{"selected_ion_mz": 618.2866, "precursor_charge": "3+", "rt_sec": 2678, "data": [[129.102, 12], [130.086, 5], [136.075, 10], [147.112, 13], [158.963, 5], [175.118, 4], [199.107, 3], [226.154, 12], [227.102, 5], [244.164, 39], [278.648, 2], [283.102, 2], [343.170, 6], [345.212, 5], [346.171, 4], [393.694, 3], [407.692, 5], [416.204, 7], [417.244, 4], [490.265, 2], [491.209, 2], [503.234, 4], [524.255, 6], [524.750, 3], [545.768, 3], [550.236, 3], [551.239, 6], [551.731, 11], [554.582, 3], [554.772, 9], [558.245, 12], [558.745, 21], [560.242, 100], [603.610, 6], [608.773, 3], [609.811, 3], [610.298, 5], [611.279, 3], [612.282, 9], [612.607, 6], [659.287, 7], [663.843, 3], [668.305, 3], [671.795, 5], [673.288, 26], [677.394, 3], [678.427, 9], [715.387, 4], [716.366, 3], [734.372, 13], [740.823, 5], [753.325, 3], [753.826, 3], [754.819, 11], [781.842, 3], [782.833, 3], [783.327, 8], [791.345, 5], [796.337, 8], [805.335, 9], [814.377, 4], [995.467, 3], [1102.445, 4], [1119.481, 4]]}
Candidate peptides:
1) RNREEEW[Trp->Kynurenin]DPEYTPK [0.90]
Modified residues: oxidation to kynurenine on W7 | Formula: C79H117N23O29 | Calculated mass: 1851.8388 Da | Share of listed intensity explained: 64% | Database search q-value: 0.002 | Protein: Thyroid hormone receptor-associated protein 3 (THRAP3, Q9Y2W1) | Protein positions: 863-876 | Taxon: Homo sapiens | Residues the ladder does not order: R1-E4, W7-D8
Marked peaks:
129.102,y(1)-18
130.086,y(1)-17
136.075,imm(Y)
147.112,y(1)
199.107,internal TP
226.154,y(2)-18
227.102,internal PE
244.164,y(2)
278.648,b(4)(2+)
343.170,b(5)(2+)
345.212,y(3)
407.692,b(6)(2+)
490.265,y(4)-18
491.209,internal PEYT
551.239,b(8)-18(2+)
551.731,b(8)-17(2+)
560.242,b(8)(2+)
608.773,b(9)(2+)
612.282,parent-18(3+)
612.607,parent-17(3+)
668.305,b(5)-17
673.288,b(10)(2+)
734.372,y(6)
754.819,b(11)(2+)
796.337,b(12)-18(2+)
814.377,b(6)
1102.445,b(8)-17
1119.481,b(8)

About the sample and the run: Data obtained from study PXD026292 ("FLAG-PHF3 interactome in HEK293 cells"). The sample is from Homo sapiens. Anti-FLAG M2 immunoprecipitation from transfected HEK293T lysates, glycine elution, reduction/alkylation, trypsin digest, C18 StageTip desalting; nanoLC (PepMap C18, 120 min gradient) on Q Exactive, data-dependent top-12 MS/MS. Cleavage enzyme: trypsin. The instrument in this experiment was Q Exactive; ions were fragmented by HCD.